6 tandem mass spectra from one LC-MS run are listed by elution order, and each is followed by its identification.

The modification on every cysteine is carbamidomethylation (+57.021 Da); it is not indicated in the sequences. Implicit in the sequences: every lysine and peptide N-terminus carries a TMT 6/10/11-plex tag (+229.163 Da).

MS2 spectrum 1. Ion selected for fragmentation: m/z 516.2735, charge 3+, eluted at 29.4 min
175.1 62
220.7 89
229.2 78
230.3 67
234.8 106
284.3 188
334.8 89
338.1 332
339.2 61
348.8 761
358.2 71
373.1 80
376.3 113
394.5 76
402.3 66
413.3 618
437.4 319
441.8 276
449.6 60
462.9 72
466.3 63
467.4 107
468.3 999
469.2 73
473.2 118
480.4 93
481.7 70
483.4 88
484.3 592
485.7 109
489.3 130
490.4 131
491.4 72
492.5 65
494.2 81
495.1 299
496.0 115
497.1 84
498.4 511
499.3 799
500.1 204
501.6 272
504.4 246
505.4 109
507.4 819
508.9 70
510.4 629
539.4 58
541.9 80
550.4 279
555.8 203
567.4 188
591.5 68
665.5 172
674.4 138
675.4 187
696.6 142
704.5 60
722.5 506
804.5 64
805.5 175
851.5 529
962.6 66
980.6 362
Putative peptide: THVEEGDIVYR
ID confidence: firm
Other candidates: nothing close
Matched intensity: 56%
Bond coverage: 9 of 10
Precursor neutral mass: 1545.799 Da
Residues the ladder does not order: T1-H2
Peaks accounted for: 175.1: y1 | 338.1: y2 | 437.4: y3 | 550.4: y4 | 665.5: y5 | 722.5: y6 | 851.5: y7 | 980.6: y8 | 468.3: b2 | 234.8: b2++ | 567.4: b3 | 284.3: b3++ | 348.8: b4++ | 413.3: b5++ | 441.8: b6++ | 499.3: b7++ | 555.8: b8++ | 704.5: y6-H2O | 962.6: y8-H2O | 490.4: b7-H2O++ | 539.4: a3 | 510.4: precursor-H2O+++ | 469.2: b2 13C

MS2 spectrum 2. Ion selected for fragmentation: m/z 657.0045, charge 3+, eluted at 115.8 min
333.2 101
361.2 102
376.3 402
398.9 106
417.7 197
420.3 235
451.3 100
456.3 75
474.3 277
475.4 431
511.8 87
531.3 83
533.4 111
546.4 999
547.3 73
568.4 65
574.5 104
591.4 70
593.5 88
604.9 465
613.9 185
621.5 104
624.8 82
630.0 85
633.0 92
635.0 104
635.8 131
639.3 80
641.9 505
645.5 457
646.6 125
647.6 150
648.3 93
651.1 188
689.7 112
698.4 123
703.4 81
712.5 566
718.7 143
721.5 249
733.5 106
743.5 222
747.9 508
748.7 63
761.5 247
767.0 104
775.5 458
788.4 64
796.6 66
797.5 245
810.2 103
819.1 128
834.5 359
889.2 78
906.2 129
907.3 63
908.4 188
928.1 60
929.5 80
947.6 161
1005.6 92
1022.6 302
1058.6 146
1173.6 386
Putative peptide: TNEM(+15.99)LLNFNNLSSAR
ID confidence: firm
Other candidates: nothing close
Matched intensity: 44%
Bond coverage: 9 of 14
Precursor neutral mass: 1967.992 Da
Residues the ladder does not order: T1-E3, S13-R15
Peaks accounted for: 333.2: y3 | 420.3: y4 | 533.4: y5 | 761.5: y7 | 908.4: y8 | 1022.6: y9 | 511.8: y9++ | 568.4: y10++ | 624.8: y11++ | 698.4: y12++ | 574.5: b3 | 721.5: b4 | 834.5: b5 | 947.6: b6 | 531.3: b7++ | 604.9: b8++ | 775.5: b11++ | 819.1: b12++ | 743.5: y7-H2O | 1005.6: y9-NH3 | 703.4: b4-H2O | 929.5: b6-H2O | 810.2: b12-H2O++ | 889.2: b14-H2O++ | 546.4: a3 | 651.1: precursor-H2O+++

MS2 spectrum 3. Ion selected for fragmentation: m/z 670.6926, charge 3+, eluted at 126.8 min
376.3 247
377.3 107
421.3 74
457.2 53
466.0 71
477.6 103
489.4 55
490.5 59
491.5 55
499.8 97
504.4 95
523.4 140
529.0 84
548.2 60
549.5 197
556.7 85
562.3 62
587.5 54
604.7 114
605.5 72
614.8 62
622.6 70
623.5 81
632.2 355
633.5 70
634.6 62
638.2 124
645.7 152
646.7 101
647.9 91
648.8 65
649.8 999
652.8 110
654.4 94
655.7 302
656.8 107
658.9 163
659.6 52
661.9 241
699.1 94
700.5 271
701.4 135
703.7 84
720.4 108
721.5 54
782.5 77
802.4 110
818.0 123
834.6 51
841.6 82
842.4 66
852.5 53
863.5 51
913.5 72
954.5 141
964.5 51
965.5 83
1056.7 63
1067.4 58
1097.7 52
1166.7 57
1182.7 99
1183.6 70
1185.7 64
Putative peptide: M(+15.99)PSLQPVVMCVM(+15.99)K
ID confidence: good
Other candidates: nothing close
Matched intensity: 16%
Bond coverage: 8 of 12
Precursor neutral mass: 2009.056 Da
Residues the ladder does not order: M1-Q5
Peaks accounted for: 376.3: y1 | 523.4: y2 | 622.6: y3 | 782.5: y4 | 913.5: y5 | 556.7: y7++ | 802.4: b5 | 499.8: b7++ | 1097.7: b8 | 549.5: b8++

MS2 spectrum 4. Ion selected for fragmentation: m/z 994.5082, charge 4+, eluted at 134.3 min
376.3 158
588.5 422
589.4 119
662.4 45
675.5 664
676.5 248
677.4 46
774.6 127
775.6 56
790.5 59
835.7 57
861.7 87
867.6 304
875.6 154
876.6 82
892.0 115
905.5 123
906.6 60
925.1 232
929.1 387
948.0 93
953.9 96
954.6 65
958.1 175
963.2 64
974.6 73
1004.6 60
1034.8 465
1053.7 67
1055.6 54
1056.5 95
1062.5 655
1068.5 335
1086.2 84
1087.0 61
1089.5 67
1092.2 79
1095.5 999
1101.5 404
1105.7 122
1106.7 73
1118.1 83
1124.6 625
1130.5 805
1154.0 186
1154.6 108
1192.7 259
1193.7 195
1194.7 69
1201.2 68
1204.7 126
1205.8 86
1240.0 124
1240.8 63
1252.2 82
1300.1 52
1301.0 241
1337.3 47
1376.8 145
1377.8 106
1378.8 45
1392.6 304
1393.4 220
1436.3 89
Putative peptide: LSTMQDSLSPSPPVSSHPLDGDGHVSLETVSPDK
ID confidence: good
Other candidates: nothing close
Matched intensity: 39%
Bond coverage: 15 of 33
Precursor neutral mass: 3974.004 Da
Residues the ladder does not order: L1-M4, S7-L8, P10-S11, P12-D22, G23-V25, P32-D33
Peaks accounted for: 376.3: y1 | 588.5: y3 | 675.5: y4 | 774.6: y5 | 875.6: y6 | 1004.6: y7 | 1204.7: y9 | 1300.1: y23++ | 867.6: y23+++ | 1392.6: y25++ | 662.4: b4 | 790.5: b5 | 905.5: b6 | 1105.7: b8 | 1192.7: b9 | 1376.8: b11 | 1240.0: b22++ | 953.9: b26+++ | 974.6: b7-H2O | 1154.0: y20++ or b20++ | 589.4: y3 13C | 676.5: y4 13C | 775.6: y5 13C | 876.6: y6 13C | 906.6: b6 13C | 1106.7: b8 13C | 1193.7: b9 13C | 1205.8: y9 13C | 1377.8: b11 13C

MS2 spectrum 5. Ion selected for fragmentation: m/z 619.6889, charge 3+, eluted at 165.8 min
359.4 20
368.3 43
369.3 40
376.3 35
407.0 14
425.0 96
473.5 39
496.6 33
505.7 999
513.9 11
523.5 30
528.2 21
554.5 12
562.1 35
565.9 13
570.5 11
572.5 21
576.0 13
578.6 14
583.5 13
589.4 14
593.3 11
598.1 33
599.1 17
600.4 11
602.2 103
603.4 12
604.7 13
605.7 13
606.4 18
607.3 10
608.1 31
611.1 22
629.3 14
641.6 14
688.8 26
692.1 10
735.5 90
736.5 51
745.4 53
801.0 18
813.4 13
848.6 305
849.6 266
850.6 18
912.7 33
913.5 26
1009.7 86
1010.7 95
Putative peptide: LQTYLPPSVM(+15.99)LPPR
ID confidence: good
Other candidates: nothing close
Matched intensity: 58%
Bond coverage: 4 of 13
Precursor neutral mass: 1856.045 Da
Residues the ladder does not order: L1-T3, P7-R14
Peaks accounted for: 912.7: y8 | 1009.7: y9 | 505.7: y9++ | 562.1: y10++ | 572.5: b3 | 735.5: b4 | 848.6: b5 | 425.0: b5++ | 736.5: b4 13C

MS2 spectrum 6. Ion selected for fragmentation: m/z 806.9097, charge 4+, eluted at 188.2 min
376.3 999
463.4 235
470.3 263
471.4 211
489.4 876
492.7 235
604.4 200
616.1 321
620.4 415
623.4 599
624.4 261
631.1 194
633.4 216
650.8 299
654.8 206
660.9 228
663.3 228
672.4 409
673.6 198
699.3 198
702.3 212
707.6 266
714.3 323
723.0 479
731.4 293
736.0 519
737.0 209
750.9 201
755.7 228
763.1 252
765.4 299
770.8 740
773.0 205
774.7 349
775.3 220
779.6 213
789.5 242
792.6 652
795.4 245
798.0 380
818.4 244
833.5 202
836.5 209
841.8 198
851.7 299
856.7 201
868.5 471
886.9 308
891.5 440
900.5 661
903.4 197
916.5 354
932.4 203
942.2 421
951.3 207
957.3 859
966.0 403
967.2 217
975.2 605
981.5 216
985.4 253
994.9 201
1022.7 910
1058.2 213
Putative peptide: AAEQILEDMITIDVENVMEDICSK
ID confidence: good
Other candidates: nothing close
Matched intensity: 14%
Bond coverage: 6 of 23
Precursor neutral mass: 3223.610 Da
Residues the ladder does not order: A1-I12, D13-V14, N16-I21
Peaks accounted for: 376.3: y1 | 463.4: y2 | 623.4: y3 | 779.6: b12++ | 886.9: b14++ | 951.3: b15++ | 833.5: y5-H2O | 624.4: y3 13C

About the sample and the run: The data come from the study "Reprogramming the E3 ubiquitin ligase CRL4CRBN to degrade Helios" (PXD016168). The material is from Homo sapiens. Sample details: run type: fraction series; strain: Jurkat; material: cells; health: T-cell acute lymphoblastic leukemia cell line; time: 4 hours; tmt channels: vehicle (DMSO) x3, ALV1 1 µM, ALV2 1 µM; fraction: 16. Protease for the digest: trypsin. These are CID spectra acquired on Orbitrap Fusion Lumos. Fragment masses are of low resolution, good to about 0.5 m/z.